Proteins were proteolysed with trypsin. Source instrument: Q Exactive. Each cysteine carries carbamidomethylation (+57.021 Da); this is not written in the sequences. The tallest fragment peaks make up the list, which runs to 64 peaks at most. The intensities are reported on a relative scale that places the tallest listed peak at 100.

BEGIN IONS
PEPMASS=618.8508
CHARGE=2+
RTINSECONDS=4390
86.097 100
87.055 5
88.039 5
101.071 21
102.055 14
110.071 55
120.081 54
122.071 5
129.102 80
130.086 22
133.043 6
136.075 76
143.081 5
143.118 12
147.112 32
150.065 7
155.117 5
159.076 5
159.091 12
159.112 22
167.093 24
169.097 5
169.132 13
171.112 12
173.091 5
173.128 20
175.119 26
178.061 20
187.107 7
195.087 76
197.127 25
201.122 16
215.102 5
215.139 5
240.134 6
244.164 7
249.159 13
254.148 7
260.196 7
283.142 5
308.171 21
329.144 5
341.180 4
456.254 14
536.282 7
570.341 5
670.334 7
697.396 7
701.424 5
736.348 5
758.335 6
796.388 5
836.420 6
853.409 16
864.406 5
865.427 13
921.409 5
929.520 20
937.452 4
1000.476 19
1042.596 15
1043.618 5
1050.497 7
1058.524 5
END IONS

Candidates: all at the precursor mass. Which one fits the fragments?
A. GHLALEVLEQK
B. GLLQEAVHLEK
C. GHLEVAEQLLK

Selected: C, GHLEVAEQLLK.

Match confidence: 99%
Annotation:
Imm-L/I	86.097
y1-18	129.102
b2	195.087
Imm-H	110.071
y1	147.112
a2	167.093
y1-17	130.086
b3	308.171
Imm-Q	101.071
y8	929.520
y9	1042.596
Imm-E	102.055
b5	536.282
y2	260.196
a8	836.420
b7	736.348
internal AEQ	329.144
y6	701.424
b8	864.406